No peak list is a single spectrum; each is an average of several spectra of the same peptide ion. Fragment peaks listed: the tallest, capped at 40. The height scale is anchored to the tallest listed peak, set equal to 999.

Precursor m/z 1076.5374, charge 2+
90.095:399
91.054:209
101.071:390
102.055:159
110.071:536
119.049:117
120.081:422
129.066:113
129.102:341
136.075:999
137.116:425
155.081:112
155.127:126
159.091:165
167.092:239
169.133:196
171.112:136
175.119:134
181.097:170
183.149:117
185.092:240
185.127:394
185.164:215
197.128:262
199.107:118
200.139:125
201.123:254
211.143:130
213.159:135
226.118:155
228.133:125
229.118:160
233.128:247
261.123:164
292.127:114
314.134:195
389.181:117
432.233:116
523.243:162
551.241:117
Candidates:
* VIGSTTYQEFSNIFEK(+8)DR(+10) [0.60]
Fragment ions:
| m/z | ion |
|---|---|
| 101.071 | imm. Q |
| 102.055 | imm. E |
| 120.081 | imm. F |
| 136.075 | imm. Y |
| 185.127 | y1 |
| 185.164 | a2 |
| 213.159 | b2 |

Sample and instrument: The sample is from Escherichia coli. Fragmented by HCD.